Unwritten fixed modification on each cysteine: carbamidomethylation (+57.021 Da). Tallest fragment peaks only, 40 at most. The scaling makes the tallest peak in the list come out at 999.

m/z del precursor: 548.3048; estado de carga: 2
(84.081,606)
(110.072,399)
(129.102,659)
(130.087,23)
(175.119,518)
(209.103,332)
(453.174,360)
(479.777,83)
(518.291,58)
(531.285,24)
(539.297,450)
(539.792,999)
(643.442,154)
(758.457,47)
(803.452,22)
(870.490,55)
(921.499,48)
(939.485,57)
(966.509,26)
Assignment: HAEDALKRR (very strong)
PTMs: none
Elemental formula: C45H78N18O14
Precursor error: +0.5 ppm
Explained intensity: 82%
Cleavages seen: 5 of 8
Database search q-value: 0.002
Protein match: DNA helicase-related protein (PP_3691, Q88GN0)
Location: 477-485
Species: Pseudomonas putida
Residues whose order the peaks leave open: A5-R8
Fragment matches:
175.119	y1
643.442	y5
758.457	y6
479.777	y8++
209.103	b2
453.174	b4
921.499	b8
870.490	y7-NH3
539.297	prec-H2O++
539.792	prec-NH3++
84.081	imm K-NH3
110.072	imm H

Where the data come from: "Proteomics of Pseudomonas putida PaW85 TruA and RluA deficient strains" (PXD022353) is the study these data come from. Source species: Pseudomonas putida KT2440. Conditions of this sample: strain: PaW85 (KT2440 isogenic); material: whole cells; genotype: truA deletion; medium: M9 glucose + casamino acids; time: mid-log phase. Digestion enzyme: trypsin. The instrument was LTQ Orbitrap XL.